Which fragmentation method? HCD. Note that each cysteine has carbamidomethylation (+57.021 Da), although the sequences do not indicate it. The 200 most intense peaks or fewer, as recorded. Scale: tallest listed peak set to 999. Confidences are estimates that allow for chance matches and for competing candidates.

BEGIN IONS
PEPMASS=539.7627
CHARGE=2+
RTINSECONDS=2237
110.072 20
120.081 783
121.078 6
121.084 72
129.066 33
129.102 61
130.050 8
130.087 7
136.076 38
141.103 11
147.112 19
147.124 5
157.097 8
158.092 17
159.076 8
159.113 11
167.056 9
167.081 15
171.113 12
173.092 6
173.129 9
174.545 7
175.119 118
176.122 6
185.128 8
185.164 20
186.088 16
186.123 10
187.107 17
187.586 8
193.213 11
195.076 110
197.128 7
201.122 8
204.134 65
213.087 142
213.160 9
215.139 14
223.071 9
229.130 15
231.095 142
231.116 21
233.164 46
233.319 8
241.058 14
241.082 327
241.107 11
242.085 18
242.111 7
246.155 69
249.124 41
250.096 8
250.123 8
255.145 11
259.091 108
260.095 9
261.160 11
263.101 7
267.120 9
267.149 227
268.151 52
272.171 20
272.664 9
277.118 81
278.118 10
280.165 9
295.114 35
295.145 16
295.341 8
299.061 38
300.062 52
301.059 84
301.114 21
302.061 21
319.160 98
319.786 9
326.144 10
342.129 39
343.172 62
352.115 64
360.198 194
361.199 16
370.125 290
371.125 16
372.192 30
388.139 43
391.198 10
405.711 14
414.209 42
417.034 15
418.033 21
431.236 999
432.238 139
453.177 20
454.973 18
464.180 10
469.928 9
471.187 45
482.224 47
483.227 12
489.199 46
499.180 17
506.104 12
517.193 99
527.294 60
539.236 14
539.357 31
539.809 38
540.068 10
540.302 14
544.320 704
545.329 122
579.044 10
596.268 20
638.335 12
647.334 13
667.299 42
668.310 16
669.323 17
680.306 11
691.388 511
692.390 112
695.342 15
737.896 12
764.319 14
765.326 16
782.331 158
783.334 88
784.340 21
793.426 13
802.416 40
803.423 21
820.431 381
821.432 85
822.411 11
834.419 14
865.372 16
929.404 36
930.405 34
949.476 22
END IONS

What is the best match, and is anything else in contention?
EEEFLANAR
Match probability: 99%
Close rivals: none close

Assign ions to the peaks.
175.119,y1 +R
246.155,y2 +A
360.198,y3 +N
431.236,y4 +A
544.320,y5 +L
272.664,y5++
691.388,y6 +F
820.431,y7 +E
949.476,y8 +E
259.091,b2 +EE
388.139,b3 +E
158.092,y1-NH3
229.130,y2-NH3
343.172,y3-NH3
414.209,y4-NH3
527.294,y5-NH3
802.416,y7-H2O
241.082,b2-H2O
370.125,b3-H2O
517.193,b4-H2O
231.095,a2
185.128,int(LA)
186.088,int(AN)
233.164,int(FL-CO)
249.124,int(EF-CO)
261.160,int(FL)
277.118,int(EF)
120.081,F immonium
121.084,F immonium 13C
176.122,y1 13C
242.085,b2-H2O 13C
260.095,b2 13C
361.199,y3 13C
371.125,b3-H2O 13C
432.238,y4 13C
692.390,y6 13C
803.423,y7-H2O 13C
821.432,y7 13C

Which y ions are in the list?
y1, y2, y3, y4, y5, y6, y7 and y8.

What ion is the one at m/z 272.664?
m/z 272.664 represents y5++, namely the last 5 residues (LANAR), charge 2+.